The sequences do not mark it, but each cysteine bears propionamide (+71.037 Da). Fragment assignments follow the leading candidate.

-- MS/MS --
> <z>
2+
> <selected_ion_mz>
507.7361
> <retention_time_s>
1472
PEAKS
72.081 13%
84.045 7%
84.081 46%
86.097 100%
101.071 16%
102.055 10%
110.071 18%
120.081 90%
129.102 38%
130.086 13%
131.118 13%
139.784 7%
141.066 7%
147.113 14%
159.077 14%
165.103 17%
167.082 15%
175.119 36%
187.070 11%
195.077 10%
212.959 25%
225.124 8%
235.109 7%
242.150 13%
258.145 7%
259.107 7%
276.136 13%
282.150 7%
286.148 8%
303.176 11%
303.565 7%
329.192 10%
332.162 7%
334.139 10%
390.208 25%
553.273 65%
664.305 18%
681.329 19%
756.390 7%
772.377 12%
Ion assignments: y1 +R at 175.119 | y2 +Q at 303.176 | y3 +S at 390.208 | y4 +Y at 553.273 | y5 +Q at 681.329 | b2 +AD at 187.070 | b3 +F at 334.139 | y2-NH3 at 286.148 | y5-NH3 at 664.305 | y5-H2O++ at 332.162 | a2 at 159.077 | FQ internal at 276.136 | imm. Q-NH3 at 84.045 | imm. Q at 101.071 | imm. F at 120.081
Proposed peptides:
1) ADFQYSQR (prob. 0.99)
Calculated monoisotopic mass: 1013.4567 Da
Precursor mass error: +1.0 ppm
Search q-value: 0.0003
Residues the ladder does not order: A1-D2

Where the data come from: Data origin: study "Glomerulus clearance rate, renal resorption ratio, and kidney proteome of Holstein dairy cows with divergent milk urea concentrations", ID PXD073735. The sample under study is from Bos taurus. Recorded for this sample: strain: German Holstein; material: kidney cortex and medulla; medium: total mixed ration, 15% crude protein. The peptides result from digestion with trypsin. For these measurements the instrument was Q Exactive HF.